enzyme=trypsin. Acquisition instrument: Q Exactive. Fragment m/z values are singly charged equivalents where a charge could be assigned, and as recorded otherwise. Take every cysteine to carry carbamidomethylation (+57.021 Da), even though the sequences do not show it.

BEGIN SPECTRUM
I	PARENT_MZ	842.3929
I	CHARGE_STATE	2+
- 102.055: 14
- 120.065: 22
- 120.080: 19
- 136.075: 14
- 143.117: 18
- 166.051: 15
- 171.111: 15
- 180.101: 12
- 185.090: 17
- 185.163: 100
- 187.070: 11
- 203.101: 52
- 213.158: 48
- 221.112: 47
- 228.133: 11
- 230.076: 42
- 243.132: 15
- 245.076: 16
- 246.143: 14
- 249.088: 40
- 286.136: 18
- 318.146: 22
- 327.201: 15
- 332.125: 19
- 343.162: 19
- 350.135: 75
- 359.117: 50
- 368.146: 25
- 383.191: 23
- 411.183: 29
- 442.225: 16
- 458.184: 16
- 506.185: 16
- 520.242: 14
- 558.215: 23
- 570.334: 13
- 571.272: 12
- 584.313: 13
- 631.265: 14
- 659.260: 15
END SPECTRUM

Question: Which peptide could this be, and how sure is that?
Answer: VINDEFGIEEGLM[+15.9949]TT
Match probability: 0.99

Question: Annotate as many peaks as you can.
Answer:
m/z 185.16: a2
m/z 350.14: y3-H2O
m/z 203.10: y2-H2O
m/z 359.12: internal NDE
m/z 213.16: b2
m/z 221.11: y2
m/z 230.08: internal ND
m/z 249.09: internal M[+15.9949]T
m/z 368.15: y3
m/z 318.15: internal GLM[+15.9949]
m/z 120.07: y1
m/z 120.08: F immonium
m/z 143.12: internal GI-CO
m/z 506.19: internal NDEF
m/z 442.23: b4
m/z 245.08: internal DE
m/z 327.20: b3
m/z 171.11: internal GI
m/z 243.13: internal IE
m/z 520.24: y5-H2O
m/z 102.06: y1-H2O
m/z 571.27: b5
m/z 228.13: internal IN
m/z 187.07: internal EG

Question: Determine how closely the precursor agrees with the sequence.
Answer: The m/z calculates to 842.3927, so the error is +0.2 ppm.

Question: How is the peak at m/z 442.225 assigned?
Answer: You are looking at b4 at m/z 442.225, which corresponds to the first 4 residues (VIND), charge 1+.